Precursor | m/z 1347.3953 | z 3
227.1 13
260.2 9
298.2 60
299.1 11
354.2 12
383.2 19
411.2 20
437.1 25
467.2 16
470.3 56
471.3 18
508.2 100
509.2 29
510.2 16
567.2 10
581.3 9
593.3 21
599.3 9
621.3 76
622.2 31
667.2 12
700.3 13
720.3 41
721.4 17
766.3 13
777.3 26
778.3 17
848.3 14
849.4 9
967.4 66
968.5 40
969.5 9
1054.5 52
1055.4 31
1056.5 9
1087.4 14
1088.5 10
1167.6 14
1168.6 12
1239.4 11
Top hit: (pyro)-EVPEAIVGAGTVLNPQQLAEVTEAGAQFAISPGLTEPLLK [30%]
Annotation: {"508.2": "b5", "621.3": "b6", "967.4": "y9", "470.3": "y4", "1054.5": "y10", "720.3": "b7", "968.5": "y9 M+1", "622.2": "b6 M+1", "1055.4": "y10 M+1", "509.2": "b5 M+1", "777.3": "b8", "437.1": "b4", "471.3": "y4 M+1", "721.4": "b7 M+1", "848.3": "b9", "1167.6": "y11", "700.3": "y6", "1168.6": "y11 M+1", "581.3": "y5-H2O", "849.4": "b9 M+1", "260.2": "y2", "599.3": "y5"}

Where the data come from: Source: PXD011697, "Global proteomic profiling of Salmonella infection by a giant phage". The sample under study is from Salmonella phage SPN3US. Sample details: material: cells; medium: M9CA medium with glucose. Digestion was done with trypsin. For these measurements the instrument was Orbitrap Fusion Lumos. Expect fragment mass errors of up to 0.5 m/z.